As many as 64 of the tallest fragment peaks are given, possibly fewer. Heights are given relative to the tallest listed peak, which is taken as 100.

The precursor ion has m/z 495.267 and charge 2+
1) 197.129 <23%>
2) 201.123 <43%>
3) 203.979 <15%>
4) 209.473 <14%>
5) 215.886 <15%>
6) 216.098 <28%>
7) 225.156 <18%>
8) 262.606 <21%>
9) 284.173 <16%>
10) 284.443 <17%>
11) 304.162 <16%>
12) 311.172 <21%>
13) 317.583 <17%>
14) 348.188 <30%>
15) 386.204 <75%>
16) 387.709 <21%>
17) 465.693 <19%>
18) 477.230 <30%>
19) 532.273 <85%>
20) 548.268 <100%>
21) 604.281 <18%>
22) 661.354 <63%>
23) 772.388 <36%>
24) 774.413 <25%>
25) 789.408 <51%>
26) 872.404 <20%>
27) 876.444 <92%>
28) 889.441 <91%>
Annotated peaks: 348.188: y3; 477.230: y4; 548.268: y5; 661.354: y6; 789.408: y7; 876.444: y8; 201.123: b2; 772.388: y7-NH3; 386.204: y7-H2O++; 311.172: b3-H2O; 216.098: int(SQ)
Sequences that fit:
1. LSQIAESNK, probability 99%
Explained intensity: 56%
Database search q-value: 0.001
Protein match: Nucleoporin NUP82 (NUP82, P40368)
Position in protein: 609-617
Species: Saccharomyces cerevisiae
Observed mass: 988.519 Da
Order not shown by the fragments: S7-K9

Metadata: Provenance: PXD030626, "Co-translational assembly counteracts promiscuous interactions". The biological material was derived from Saccharomyces cerevisiae. Sample conditions: material: affinity pull-down eluate. Proteins were subjected to digestion with trypsin. Spectra from Orbitrap Fusion Lumos. Fragments with a clear isotope pattern were recalculated as singly charged ions.